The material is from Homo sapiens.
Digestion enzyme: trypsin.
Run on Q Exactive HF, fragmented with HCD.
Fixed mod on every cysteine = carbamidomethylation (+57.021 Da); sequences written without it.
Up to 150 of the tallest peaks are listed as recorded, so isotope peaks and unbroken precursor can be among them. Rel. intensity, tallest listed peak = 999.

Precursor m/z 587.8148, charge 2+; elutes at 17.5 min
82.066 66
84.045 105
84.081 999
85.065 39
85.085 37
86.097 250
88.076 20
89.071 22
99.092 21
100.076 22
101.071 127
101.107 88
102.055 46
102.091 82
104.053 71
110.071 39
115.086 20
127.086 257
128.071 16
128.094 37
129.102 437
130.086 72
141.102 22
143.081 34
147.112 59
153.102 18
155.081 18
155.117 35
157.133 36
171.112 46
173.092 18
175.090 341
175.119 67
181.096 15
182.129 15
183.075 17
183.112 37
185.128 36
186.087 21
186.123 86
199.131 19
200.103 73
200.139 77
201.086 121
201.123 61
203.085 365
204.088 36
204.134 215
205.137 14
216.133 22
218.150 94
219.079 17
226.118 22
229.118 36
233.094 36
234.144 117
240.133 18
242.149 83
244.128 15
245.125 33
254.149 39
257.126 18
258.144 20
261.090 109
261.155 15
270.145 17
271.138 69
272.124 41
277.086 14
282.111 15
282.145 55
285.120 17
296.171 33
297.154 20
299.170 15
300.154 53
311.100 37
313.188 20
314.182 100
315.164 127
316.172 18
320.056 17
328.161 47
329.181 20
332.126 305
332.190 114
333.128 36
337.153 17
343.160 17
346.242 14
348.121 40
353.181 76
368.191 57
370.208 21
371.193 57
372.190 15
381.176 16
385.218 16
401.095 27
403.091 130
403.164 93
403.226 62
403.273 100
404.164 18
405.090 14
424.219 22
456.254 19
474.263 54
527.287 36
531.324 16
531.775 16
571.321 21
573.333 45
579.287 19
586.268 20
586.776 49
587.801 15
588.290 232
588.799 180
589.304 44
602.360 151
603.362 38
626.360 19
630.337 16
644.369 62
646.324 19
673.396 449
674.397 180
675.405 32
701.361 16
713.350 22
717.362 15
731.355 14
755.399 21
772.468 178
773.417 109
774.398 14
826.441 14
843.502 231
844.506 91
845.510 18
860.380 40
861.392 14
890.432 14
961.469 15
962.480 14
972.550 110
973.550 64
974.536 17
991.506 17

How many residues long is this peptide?
Residues: 12.

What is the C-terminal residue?
Lysine (K)

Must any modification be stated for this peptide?
Negative.

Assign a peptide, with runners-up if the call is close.
AMEAVAAQGKAK - 0.99

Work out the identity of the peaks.
84.081 → immonium K-17
673.396 → y7
129.102 → y1-18
203.085 → b2
175.090 → a2
332.126 → b3
843.502 → y9
674.397 → y7 iso1
772.468 → y8
602.360 → y6
101.071 → immonium Q
972.550 → y10
84.045 → immonium E-18
314.182 → QGK internal
218.150 → y2
403.164 → b4
844.506 → y9 iso1
101.107 → immonium K
242.149 → AVA internal
200.139 → y2-18
130.086 → y1-17
104.053 → immonium M
271.138 → AAQ internal
973.550 → y10 iso1
201.123 → y2-17
147.112 → y1
371.193 → EAVA internal
282.145 → EAV-18 internal
300.154 → EAV internal
328.161 → AAQG internal
102.055 → immonium E
603.362 → y6 iso1
85.085 → immonium K-17 iso1
204.088 → b2 iso1
333.128 → b3 iso1
675.405 → y7 iso2
370.208 → VAAQ internal
313.188 → AVAA internal
404.164 → b4 iso1
257.126 → AQG internal
845.510 → y9 iso2
385.218 → AQGK internal
531.324 → y5
346.242 → y3

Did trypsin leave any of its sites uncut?
Missed cleavages: 1; C-terminal to K10.

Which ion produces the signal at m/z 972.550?
You are looking at y10 at m/z 972.550, which corresponds to the last 10 residues (EAVAAQGKAK), charge 1+.